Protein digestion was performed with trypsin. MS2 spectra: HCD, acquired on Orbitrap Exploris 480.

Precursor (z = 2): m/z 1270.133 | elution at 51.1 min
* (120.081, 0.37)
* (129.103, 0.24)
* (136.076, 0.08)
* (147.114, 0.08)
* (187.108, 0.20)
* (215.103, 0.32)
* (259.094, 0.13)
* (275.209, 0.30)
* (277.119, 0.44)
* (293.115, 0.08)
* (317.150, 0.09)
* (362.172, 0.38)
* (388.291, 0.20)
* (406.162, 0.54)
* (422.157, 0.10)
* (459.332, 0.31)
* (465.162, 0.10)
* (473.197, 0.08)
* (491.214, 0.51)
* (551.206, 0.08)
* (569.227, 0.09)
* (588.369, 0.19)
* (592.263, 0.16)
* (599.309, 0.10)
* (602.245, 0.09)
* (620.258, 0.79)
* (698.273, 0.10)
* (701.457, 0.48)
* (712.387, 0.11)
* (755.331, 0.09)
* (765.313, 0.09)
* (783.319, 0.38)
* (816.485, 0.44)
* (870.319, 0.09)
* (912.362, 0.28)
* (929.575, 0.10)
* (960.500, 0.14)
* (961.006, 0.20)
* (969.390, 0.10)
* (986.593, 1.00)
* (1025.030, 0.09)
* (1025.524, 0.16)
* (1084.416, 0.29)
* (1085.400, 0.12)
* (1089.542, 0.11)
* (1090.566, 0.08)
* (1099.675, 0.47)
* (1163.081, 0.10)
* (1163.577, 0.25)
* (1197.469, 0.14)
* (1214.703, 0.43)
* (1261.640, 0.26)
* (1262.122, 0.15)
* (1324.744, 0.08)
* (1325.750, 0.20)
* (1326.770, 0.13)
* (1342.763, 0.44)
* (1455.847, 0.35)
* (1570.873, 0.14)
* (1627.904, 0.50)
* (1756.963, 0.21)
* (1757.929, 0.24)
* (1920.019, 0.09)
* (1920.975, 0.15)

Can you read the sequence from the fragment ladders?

The neutral mass calculated from the precursor m/z 1270.133 and charge 2+ is 2538.251 Da.

y series, C-terminal end first, starting from the mass of water plus a proton (19.018):
y1 147.114: +128.096 = K
y2 275.209: +128.095 = K
y3 388.291: +113.082 = L/I
y4 459.332: +71.041 = A
y5 588.369: +129.037 = E
y6 701.457: +113.088 = L/I
y7 816.485: +115.028 = D
y8 929.575: +113.090 = L/I
y9 986.593: +57.018 = G
y10 1099.675: +113.082 = L/I
y11 1214.703: +115.028 = D
y12 1342.763: +128.060 = Q
y13 1455.847: +113.084 = L/I
y14 1570.873: +115.026 = D
y15 1627.904: +57.031 = G
y17 1920.019: +292.115 = a gap consistent with E + Y
Subtract the last y ion from the whole peptide (MH+): 619.24 = a gap (residues unknown)

With a proton (1.007) as the starting point, the b ladder from the N-terminus reads:
b2 215.103: +214.096 = a gap consistent with D + V
b3 362.172: +147.069 = F
b4 491.214: +129.042 = E
b5 620.258: +129.044 = E
b6 783.319: +163.061 = Y
b7 912.362: +129.043 = E
b8 969.390: +57.028 = G
b9 1084.416: +115.026 = D

What the steps support is <gap 214.096>FEEYEGDLQDLGLDLEALKK; they leave the rest open. Mass does not tell L from I, so L stands for either.

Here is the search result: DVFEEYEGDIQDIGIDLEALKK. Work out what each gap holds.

Gap 214.096 -> DV (214.095)
The peptide's calculated mass is 2538.238 Da.

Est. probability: 0.99
Peaks accounted for: immonium F = 120.081, y(1)-18 = 129.103, immonium Y = 136.076, y(1) = 147.114, a(2) = 187.108, b(2) = 215.103, internal EE = 259.094, y(2) = 275.209, internal FE = 277.119, internal EY = 293.115, b(3) = 362.172, y(3) = 388.291, internal FEE = 406.162, internal EEY = 422.157, y(4) = 459.332, internal YEGD = 465.162, b(4) = 491.214, internal FEEY = 569.227, y(5) = 588.369, a(5) = 592.263, b(5)-18 = 602.245, b(5) = 620.258, y(6) = 701.457, a(6) = 755.331, b(6)-18 = 765.313, b(6) = 783.319, y(7) = 816.485, b(7) = 912.362, y(8) = 929.575, y(17)^2+ = 960.500, y(17)^2+ isotope = 961.006, b(8) = 969.390, y(9) = 986.593, y(18)^2+ = 1025.030, y(18)^2+ isotope = 1025.524, b(9) = 1084.416, y(19)^2+ = 1089.542, y(10) = 1099.675, y(20)^2+ = 1163.081, y(20)^2+ isotope = 1163.577, y(11) = 1214.703, y(12)-18 = 1324.744, y(12)-17 = 1325.750, y(12) = 1342.763, y(13) = 1455.847, y(14) = 1570.873, y(15) = 1627.904, y(17) = 1920.019